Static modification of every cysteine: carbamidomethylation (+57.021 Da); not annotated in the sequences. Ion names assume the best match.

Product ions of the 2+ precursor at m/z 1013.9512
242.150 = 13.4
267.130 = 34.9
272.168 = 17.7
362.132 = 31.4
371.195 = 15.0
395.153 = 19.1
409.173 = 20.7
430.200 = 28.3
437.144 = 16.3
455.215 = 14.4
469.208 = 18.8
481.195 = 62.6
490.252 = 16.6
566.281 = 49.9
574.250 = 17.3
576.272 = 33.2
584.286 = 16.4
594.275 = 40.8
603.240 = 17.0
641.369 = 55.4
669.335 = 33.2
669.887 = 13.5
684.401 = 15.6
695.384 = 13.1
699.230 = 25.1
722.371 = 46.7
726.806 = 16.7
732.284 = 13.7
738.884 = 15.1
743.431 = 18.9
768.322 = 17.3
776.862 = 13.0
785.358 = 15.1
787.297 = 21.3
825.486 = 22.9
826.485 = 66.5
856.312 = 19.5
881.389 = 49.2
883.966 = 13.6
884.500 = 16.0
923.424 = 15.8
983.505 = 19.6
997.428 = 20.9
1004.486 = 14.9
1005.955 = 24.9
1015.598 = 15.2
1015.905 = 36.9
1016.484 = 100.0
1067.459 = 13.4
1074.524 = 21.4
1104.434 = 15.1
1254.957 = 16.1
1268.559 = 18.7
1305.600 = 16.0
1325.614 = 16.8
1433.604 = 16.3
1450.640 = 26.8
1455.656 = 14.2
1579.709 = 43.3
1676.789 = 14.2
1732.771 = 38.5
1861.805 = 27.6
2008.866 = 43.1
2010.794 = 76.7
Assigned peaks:
- 267.130: y2
- 362.132: b3-H2O
- 409.173: int. SGYT
- 430.200: y3
- 469.208: y4-H2O
- 481.195: b4
- 566.281: a5
- 574.250: y5
- 576.272: b5-H2O
- 594.275: b5
- 603.240: int. PDNFE
- 722.371: b6
- 732.284: int. PDNFEE
- 923.424: y16-H2O(2+)
- 1433.604: y12
- 1579.709: b14-H2O
- 1861.805: b16
Top hit: YSETLKPDNFEESGYTF [probable]
Explained intensity: 31% | Cleavages seen: 7 of 16 | Source protein: Voltage-dependent calcium channel subunit alpha-2/delta-1 (CACNA2D1, P54289) | Residues: 644-660 | Observed mass: 2025.888 Da | Specificity: one end was not made by the enzyme | Residues whose order the peaks leave open: Y1-T4, P7-E12, S13-G14

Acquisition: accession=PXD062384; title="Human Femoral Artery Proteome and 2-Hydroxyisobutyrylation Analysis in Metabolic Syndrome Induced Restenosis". This one is from Homo sapiens. Enzyme used for proteolysis: trypsin. The spectra were recorded on timsTOF Pro. The software merged each recognised isotope cluster into one peak at charge 1.